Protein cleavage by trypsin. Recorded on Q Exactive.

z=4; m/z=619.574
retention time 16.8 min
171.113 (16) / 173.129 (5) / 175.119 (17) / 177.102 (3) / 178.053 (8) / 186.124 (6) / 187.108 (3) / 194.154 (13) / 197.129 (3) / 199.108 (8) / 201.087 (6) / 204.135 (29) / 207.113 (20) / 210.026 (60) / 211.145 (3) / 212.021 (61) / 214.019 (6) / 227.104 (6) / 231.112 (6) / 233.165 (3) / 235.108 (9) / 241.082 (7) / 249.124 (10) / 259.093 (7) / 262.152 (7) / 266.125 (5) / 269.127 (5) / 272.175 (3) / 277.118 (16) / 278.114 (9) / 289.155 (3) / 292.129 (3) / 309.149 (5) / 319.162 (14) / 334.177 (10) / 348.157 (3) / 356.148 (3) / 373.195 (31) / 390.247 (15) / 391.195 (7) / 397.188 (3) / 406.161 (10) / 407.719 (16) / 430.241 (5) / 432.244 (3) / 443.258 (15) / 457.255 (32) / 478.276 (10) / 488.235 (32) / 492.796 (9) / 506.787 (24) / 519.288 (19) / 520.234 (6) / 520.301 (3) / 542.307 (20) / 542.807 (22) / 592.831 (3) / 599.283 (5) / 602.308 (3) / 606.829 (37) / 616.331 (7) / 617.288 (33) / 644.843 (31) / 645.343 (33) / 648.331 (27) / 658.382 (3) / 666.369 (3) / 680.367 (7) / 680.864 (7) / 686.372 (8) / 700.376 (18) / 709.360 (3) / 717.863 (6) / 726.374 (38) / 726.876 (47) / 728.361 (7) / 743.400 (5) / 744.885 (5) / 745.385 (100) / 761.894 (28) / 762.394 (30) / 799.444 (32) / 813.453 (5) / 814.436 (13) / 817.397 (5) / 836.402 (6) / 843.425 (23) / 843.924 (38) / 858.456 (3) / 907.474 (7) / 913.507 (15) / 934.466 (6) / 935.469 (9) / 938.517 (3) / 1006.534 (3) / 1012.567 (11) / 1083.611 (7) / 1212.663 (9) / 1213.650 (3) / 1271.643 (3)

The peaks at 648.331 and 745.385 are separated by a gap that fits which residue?
The gap amounts to 97.054; the matching residue is proline (P) at residue mass 97.053.

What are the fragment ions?
171.11: b2+
348.16: AEF internal
356.15: PEE internal
373.20: y6++
390.25: y3+
406.16: EFE internal
407.72: b7++
457.26: b8++
506.79: b9++
519.29: y4+
542.31: b10++
542.81: b10++ isotope
599.28: PEESR internal
606.83: b11++
648.33: y5+
658.38: a6+
680.37: b12++
680.86: b12++ isotope
686.37: b6+
728.36: y6-NH3+
744.89: b13++
745.39: y6+
814.44: b7+
858.46: y7+
913.51: b8+
1012.57: b9+
1083.61: b10+
1212.66: b11+

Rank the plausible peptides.
* GILQHHQVVAEFEEIPEESRK (99%)

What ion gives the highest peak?
For m/z 745.385, the assignment is y6+: the last 6 residues (PEESRK), charge 1+.

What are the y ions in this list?
y3, y4, y5, y6 and y7.